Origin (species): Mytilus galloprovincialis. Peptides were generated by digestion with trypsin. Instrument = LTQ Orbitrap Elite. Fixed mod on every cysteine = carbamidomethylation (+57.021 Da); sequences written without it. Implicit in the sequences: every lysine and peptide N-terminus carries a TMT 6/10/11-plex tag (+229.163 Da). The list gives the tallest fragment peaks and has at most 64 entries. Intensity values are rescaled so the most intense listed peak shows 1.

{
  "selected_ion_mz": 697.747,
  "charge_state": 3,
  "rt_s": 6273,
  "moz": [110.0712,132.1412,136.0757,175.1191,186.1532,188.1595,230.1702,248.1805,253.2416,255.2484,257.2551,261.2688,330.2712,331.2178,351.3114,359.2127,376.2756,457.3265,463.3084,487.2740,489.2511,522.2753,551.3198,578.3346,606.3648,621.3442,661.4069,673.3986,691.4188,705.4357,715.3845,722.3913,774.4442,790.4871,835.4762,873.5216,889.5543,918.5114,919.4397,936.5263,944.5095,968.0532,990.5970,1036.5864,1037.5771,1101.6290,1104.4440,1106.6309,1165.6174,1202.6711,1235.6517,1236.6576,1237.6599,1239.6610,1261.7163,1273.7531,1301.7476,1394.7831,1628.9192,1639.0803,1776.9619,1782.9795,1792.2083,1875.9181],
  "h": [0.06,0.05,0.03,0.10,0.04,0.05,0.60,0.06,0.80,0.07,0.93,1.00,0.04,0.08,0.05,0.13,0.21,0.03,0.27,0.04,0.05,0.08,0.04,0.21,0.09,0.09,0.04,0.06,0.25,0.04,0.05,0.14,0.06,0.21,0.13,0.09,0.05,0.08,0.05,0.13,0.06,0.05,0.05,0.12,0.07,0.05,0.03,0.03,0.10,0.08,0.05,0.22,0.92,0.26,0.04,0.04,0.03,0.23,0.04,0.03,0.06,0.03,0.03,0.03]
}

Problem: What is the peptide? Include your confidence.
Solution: QKDGVDTVVLDSK (prob. 99%)

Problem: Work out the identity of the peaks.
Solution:
ion	m/z
cleaved tag	230.1702
y(1)	376.2756
y(2)	463.3084
b(6)²⁺	551.3198
y(3)	578.3346
y(4)	691.4188
y(5)	790.4871
y(6)	889.5543
y(7)	990.5970
b(6)	1101.6290
b(7)	1202.6711
y(10)	1261.7163
a(8)	1273.7531
b(8)	1301.7476
b(11)	1628.9192

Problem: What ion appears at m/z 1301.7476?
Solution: m/z 1301.7476, ion b(8), the first 8 residues (QKDGVDTV), charge 1+.

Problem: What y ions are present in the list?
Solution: y1, y2, y3, y4, y5, y6, y7 and y10.